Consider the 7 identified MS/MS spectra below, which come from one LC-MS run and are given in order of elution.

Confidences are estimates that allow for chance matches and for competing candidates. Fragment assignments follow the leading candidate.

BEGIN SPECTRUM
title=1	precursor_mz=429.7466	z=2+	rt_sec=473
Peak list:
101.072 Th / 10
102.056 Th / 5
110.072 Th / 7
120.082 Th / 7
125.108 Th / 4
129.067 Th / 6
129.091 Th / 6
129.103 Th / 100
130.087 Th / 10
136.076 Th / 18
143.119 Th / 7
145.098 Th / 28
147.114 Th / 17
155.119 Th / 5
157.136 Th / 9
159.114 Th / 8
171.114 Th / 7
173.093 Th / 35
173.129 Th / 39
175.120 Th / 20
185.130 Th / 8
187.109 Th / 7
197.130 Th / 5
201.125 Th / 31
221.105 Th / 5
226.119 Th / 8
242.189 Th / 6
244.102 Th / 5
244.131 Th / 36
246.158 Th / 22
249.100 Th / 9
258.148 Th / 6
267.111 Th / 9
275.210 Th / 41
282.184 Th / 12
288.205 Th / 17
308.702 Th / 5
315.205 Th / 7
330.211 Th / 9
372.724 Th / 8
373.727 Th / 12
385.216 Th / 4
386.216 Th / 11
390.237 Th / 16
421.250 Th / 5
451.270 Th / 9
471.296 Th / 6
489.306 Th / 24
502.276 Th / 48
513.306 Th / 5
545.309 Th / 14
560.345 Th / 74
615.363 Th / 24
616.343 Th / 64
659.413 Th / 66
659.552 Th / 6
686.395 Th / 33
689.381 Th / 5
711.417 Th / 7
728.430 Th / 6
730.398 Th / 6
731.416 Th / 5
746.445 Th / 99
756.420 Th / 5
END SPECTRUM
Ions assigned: y1 (175.120); y5 (502.276); y6 (615.363); y7 (686.395); b2 (173.093); b3 (244.131); b3-H2O (226.119); a2 (145.098)
Candidate sequences:
#1 TAALAAANR (very high, 98%)
Calculated monoisotopic mass: 857.4719 Da
Intensity explained: 20%
From protein: histidine kinase (C3Y92_05040, A0A4P6HL58)
Position in protein: 178-186
Order taken from the database: T1-A2, A5-N8
Apparently also in the isolation window: LSVAVDKK (2+), giving y1 (147.114); b2 (201.125); y2 (275.210); y3 (390.237); y4 (489.306); y5 (560.345); y6 (659.413); y7 (746.445)

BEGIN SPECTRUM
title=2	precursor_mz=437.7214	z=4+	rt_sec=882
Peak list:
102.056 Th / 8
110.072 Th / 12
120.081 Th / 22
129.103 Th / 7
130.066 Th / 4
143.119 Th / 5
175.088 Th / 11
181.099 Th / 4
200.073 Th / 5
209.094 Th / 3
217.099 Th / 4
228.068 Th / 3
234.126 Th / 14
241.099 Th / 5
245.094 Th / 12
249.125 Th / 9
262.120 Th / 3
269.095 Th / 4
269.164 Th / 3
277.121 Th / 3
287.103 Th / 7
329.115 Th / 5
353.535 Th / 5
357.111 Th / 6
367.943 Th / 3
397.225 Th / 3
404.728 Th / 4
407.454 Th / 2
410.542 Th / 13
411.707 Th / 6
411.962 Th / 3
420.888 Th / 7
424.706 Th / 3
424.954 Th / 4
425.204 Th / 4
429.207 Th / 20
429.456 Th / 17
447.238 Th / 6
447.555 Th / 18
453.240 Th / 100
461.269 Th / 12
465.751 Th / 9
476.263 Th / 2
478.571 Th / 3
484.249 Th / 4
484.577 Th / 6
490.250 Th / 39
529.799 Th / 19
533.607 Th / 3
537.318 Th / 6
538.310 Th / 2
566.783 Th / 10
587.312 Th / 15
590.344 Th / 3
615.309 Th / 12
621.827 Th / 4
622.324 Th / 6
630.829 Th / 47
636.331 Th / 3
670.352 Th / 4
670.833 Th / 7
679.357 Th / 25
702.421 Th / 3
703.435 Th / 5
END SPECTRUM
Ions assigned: y4 (537.318); y4++ (269.164); y6++ (404.728); y7++ (461.269); y8++ (529.799); y8+++ (353.535); y9++ (587.312); y10++ (630.829); y10+++ (420.888); y11++ (679.357); y11+++ (453.240); b2 (262.120); y1-H2O (129.103); y10-H2O++ (621.827); y11-H2O++ (670.352); b2-NH3 (245.094); a2 (234.126); internal FE-CO (249.125); internal FE (277.121); immonium E (102.056); immonium H (110.072); immonium F (120.081); y10-H2O++ isotope (622.324)
Candidate sequences:
#1 NFEPSDHLRDYARK (very high, 99%)
Calculated monoisotopic mass: 1746.8438 Da
Intensity explained: 55%
From protein: Ribosome hibernation promoting factor (raiA, A0A4P6HMN9)
Position in protein: 9-22
Order taken from the database: N1-F2, R9-D10, Y11-K14

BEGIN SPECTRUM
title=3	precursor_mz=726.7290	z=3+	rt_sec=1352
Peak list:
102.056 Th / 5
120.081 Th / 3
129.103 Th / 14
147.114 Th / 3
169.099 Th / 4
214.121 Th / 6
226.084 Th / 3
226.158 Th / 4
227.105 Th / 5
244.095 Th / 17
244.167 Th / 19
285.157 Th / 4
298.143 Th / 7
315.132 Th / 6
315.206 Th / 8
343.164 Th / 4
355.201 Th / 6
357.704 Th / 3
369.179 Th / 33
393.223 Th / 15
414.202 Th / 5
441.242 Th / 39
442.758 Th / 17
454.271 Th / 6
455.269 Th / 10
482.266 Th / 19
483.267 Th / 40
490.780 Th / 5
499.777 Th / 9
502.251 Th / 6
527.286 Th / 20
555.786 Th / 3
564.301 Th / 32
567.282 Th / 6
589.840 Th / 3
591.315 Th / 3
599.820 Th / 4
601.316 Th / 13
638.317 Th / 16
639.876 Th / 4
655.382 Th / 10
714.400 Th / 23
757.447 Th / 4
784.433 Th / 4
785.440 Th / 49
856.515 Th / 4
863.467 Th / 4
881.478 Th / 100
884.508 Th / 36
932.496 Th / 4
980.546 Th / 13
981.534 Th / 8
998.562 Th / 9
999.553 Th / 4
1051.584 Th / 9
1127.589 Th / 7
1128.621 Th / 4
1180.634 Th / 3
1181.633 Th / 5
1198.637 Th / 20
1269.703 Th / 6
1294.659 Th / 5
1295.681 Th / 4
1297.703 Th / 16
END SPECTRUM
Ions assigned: y1 (147.114); y2 (244.167); y3 (315.206); y5 (527.286); y6 (655.382); y8 (881.478); y8++ (441.242); y9 (980.546); y9++ (490.780); y10 (1051.584); y11 (1180.634); b4 (502.251); b5 (601.316); b6 (714.400); b6++ (357.704); b7 (785.440); b7++ (393.223); b8 (884.508); b8++ (442.758); b9++ (499.777); b10 (1127.589); b10++ (564.301); b11 (1198.637); b11++ (599.820); b12 (1297.703); b17++ (932.496); y1-H2O (129.103); y2-H2O (226.158); y8-H2O (863.467); y9-NH3++ (482.266); b2-NH3++ (120.081); b9-NH3 (981.534); b10-NH3++ (555.786); a7 (757.447); a8 (856.515); a12 (1269.703); internal AP (169.099); internal VN (214.121); internal NE-H2O (226.084); internal PE (227.105); internal NE (244.095); internal AVN (285.157); internal NEA (315.132); internal VNE (343.164); internal PEK (355.201); internal AVNE (414.202); internal VPEK (454.271); internal PEKPD (567.282); internal PEKPDA (638.317); immonium E (102.056)
Candidate sequences:
#1 RVMDVLAVNEAVPEKPDAPK (very high, 99%)
Calculated monoisotopic mass: 2177.1514 Da
Intensity explained: 83%
From protein: ABC transporter ATP-binding protein (C3Y92_14525, A0A4V0YR30)
Position in protein: 323-342
Order taken from the database: R1-D4, P13-E14, P16-D17

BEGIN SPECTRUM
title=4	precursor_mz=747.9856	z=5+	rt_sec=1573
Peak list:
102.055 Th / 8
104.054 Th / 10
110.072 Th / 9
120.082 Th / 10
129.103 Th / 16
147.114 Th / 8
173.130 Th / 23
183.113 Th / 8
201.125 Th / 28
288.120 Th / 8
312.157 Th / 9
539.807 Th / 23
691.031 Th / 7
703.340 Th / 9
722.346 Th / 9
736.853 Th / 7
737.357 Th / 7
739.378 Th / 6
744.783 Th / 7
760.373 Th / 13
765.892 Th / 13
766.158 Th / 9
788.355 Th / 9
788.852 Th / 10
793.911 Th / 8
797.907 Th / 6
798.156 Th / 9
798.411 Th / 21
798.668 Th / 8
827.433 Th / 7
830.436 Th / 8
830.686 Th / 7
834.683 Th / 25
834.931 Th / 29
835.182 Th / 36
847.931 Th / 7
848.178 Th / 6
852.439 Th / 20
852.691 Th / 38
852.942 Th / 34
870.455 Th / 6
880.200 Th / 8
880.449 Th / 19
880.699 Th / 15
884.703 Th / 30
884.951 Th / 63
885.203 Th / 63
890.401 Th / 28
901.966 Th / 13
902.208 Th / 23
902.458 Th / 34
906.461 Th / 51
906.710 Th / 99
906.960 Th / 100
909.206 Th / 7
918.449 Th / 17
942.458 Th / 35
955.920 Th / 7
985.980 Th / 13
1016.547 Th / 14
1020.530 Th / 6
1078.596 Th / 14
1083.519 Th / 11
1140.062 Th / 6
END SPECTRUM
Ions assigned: y1 (147.114); y9 (918.449); y14++ (736.853); y18++ (942.458); y19++ (985.980); y20+++ (703.340); y21+++ (722.346); y29+++ (1020.530); b2 (201.125); y1-H2O (129.103); b2-H2O (183.113); b3-H2O (312.157); a2 (173.130); immonium E (102.055); immonium H (110.072); immonium F (120.082); y14++ isotope (737.357)
Candidate sequences:
#1 LSEAFEAEKLNILIGHSPADKPEQAEGEEADKAAK (high, 90%)
Calculated monoisotopic mass: 3734.8639 Da
Intensity explained: 18%
From protein: M18 family aminopeptidase (C3Y92_06885, A0A4P6HJE5)
Position in protein: 193-227
Order taken from the database: L1-S2, E3-E6, A7-I14, P18-K21, P22-E26, G27-A34

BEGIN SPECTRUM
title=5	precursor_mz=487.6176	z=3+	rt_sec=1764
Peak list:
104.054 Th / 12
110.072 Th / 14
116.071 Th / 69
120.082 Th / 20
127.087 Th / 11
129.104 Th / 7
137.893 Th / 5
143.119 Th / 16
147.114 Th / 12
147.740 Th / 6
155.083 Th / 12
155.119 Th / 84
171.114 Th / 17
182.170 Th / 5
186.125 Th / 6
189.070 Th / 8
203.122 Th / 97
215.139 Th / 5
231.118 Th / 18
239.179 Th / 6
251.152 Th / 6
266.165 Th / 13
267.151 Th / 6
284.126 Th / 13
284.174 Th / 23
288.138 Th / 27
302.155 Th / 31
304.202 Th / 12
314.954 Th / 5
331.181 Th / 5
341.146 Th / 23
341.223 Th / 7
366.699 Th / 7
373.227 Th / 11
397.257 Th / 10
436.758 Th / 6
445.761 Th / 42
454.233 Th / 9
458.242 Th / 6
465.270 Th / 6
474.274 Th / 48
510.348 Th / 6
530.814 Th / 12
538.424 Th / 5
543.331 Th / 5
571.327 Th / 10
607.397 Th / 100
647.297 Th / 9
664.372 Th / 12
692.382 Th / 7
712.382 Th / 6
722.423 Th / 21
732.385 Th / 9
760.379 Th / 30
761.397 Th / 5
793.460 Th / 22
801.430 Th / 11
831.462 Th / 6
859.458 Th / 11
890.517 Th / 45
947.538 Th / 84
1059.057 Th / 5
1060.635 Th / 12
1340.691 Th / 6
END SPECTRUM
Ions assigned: y1 (147.114); y2 (284.174); y3 (397.257); y4 (510.348); y5 (607.397); y5++ (304.202); y6 (722.423); y7 (793.460); y8 (890.517); y8++ (445.761); y9 (947.538); y9++ (474.274); y10 (1060.635); y10++ (530.814); b2 (231.118); b3 (288.138); b6 (571.327); y1-H2O (129.104); y2-H2O (266.165); y2-NH3 (267.151); y8-H2O++ (436.758); y9-H2O++ (465.270); a2 (203.122); internal GP-CO (127.087); internal GL-CO (143.119); internal GP (155.083); internal GL (171.114); internal MG (189.070); internal LH (251.152); internal PAD (284.126); internal MGL (302.155); internal GPAD (341.146); internal GLIG (341.223); immonium M (104.054); immonium H (110.072)
Candidate sequences:
#1 VMGLIGPADPLLHK (very high, 99%)
Calculated monoisotopic mass: 1459.8221 Da
Intensity explained: 68%
From protein: Bifunctional NAD(P)H-hydrate repair enzyme (nnrD, A0A4P6HJD6)
Position in protein: 239-252
Order taken from the database: V1-M2

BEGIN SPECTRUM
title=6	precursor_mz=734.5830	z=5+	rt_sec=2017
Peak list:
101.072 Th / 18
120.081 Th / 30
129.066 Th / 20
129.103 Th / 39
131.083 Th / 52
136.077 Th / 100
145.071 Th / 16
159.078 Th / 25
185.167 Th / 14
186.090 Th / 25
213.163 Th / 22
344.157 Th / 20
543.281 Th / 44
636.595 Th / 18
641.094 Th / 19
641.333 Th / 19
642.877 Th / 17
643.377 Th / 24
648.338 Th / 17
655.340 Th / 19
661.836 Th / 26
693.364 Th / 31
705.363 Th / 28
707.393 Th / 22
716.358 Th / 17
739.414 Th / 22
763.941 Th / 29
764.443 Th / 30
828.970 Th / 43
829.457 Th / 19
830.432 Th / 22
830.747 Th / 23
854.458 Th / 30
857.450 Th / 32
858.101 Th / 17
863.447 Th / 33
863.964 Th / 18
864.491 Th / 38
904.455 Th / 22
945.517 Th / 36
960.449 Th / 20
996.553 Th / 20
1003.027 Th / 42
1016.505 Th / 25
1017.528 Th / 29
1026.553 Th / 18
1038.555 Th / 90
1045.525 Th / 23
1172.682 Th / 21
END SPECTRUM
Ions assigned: y11++ (642.877); y12++ (707.393); y13++ (763.941); y15++ (863.964); y16++ (945.517); y17++ (1003.027); y18++ (1038.555); b2 (159.078); b4 (344.157); a2 (131.083); immonium Q (101.072); immonium Y (136.077); y11++ isotope (643.377); y13++ isotope (764.443)
Candidate sequences:
#1 SANATYTQKVTSNNIADYAELELGKAHYVVLER (high, 90%)
Calculated monoisotopic mass: 3667.8482 Da
Intensity explained: 38%
From protein: Lipoprotein (C3Y92_02590, A0A4P6HIH3)
Position in protein: 61-93
Order taken from the database: S1-A2, N3-A4, T5-I15, A19-E20, L23-R33

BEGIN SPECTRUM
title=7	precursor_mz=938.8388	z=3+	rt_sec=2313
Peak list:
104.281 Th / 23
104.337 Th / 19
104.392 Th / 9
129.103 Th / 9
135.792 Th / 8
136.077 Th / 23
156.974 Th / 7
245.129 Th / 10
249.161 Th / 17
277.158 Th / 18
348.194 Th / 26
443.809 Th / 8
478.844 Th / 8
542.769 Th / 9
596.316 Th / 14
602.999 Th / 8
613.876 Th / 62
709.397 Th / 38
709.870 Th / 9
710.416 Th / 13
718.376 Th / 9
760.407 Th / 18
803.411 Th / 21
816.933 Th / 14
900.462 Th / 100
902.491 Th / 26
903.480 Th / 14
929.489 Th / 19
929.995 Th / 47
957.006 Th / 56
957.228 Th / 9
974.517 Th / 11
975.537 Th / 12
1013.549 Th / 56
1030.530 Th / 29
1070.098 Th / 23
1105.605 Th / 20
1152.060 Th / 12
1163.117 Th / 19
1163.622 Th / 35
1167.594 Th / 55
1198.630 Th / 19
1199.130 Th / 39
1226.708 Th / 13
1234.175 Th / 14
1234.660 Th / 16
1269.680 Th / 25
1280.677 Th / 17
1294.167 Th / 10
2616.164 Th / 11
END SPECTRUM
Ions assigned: y10++ (613.876); y15++ (900.462); y16++ (957.006); y17++ (1013.549); y18++ (1070.098); y19++ (1105.605); y20++ (1163.117); y21++ (1198.630); y22++ (1234.175); y23++ (1269.680); b2 (277.158); b3 (348.194); b9 (902.491); a2 (249.161); internal FP (245.129); immonium Y (136.077); y20++ isotope (1163.622); y21++ isotope (1199.130)
Candidate sequences:
#1 YLAAADALLLPMDDDPIEKARFPIR (high, 90%)
Calculated monoisotopic mass: 2813.4786 Da
Intensity explained: 53%
From protein: Glycosyl transferase (C3Y92_01140, A0A4P6HHF6)
Position in protein: 278-302
Order taken from the database: Y1-L2, P11-D15, P16-R25

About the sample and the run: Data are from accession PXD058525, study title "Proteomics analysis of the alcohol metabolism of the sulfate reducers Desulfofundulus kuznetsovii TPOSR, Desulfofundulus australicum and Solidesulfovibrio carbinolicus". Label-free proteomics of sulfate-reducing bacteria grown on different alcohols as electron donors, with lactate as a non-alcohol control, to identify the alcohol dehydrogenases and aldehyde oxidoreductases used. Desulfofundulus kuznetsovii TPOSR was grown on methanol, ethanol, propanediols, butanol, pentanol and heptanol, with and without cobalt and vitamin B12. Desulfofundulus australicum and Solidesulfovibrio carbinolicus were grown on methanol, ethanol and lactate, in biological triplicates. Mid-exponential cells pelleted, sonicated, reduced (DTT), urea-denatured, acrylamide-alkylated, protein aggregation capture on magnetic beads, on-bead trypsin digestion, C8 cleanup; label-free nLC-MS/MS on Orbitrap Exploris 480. Conditions of this sample: material: cells; genotype: wild type; treatment: electron donor: ethanol; dose: 20 mM; medium: sulfate basal medium with cobalt and vitamin B12; time: mid-exponential phase. Protein digestion was performed with trypsin. Instrument used: Orbitrap Exploris 480. Fragmentation used: HCD.